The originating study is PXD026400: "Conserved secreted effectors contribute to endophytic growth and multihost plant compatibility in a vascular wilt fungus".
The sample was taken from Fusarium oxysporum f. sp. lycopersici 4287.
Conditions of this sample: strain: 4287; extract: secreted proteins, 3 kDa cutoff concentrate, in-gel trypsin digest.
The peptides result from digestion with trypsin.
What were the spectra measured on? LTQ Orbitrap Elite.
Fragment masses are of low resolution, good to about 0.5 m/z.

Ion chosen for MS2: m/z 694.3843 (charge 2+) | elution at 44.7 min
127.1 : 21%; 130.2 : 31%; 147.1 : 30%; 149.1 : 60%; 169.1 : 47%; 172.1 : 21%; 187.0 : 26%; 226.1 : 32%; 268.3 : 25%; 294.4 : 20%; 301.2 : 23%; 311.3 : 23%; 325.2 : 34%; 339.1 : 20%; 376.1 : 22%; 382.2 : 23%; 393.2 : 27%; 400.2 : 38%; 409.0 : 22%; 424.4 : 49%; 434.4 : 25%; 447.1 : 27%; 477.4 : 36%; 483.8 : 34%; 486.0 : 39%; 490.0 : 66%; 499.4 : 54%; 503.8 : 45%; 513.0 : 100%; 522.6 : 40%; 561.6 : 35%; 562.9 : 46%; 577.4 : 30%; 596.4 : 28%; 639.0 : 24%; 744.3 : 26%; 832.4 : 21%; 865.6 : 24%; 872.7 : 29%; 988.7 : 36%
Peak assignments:
147.1	y1
268.3	b3
294.4	y2
311.3	a4
339.1	b4
376.1	y3-NH3
393.2	y3
434.4	b5-H2O
596.4	a7
865.6	y8
Plausible peptides:
#1 IGPALATGNTVVM(ox)K	99%
Mods: oxidation on M13; Elemental formula: C60H106N16O19S; Precursor error: -0.0 ppm; Explained intensity: 18%; Cleavages seen: 6 of 13; Protein match: Aldehyde dehydrogenase (FOXG_00928, A0A0J9WGM7); Protein positions: 176-189; Species: Fusarium oxysporum